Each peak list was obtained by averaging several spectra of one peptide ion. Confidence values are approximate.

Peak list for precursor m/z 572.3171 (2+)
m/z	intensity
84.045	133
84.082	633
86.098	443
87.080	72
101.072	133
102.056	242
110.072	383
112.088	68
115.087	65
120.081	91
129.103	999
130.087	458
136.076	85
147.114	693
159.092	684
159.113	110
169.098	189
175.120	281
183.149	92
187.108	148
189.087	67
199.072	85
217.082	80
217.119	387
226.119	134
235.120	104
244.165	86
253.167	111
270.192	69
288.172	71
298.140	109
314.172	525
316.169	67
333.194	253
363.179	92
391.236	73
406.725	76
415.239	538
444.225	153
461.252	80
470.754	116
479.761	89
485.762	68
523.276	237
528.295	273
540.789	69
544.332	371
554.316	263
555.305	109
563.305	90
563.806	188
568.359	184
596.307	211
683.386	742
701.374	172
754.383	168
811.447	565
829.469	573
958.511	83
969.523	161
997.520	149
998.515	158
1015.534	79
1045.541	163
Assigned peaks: y1 +K (147.114) | y2 +W (333.194) | y3 +Q (461.252) | b2 +LR (270.192) | b5 +QAV (568.359) | b6 +D (683.386) | b7 +Q (811.447) | b8 +W (997.520) | y1-H2O (129.103) | y1-NH3 (130.087) | y2-NH3 (316.169) | y3-NH3 (444.225) | b2-NH3 (253.167) | a8 (969.523) | precursor-NH3(2+) (563.806) | imm Q-NH3 (84.045) | imm K-NH3 (84.082) | imm L/I (86.098) | imm Q (101.072) | imm R-NH3 (112.088) | imm W (159.092) | b8+i (998.515)
Leading candidate: LRQAVDQWK, probability 99%
Mods: none; Elemental formula: C51H82N16O14; Calculated monoisotopic mass: 1142.6196 Da; Intensity explained: 49%; Bonds covered: 5 of 8; Protein's organism: Escherichia coli

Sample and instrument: Species sampled: Escherichia coli. Which fragmentation method? HCD.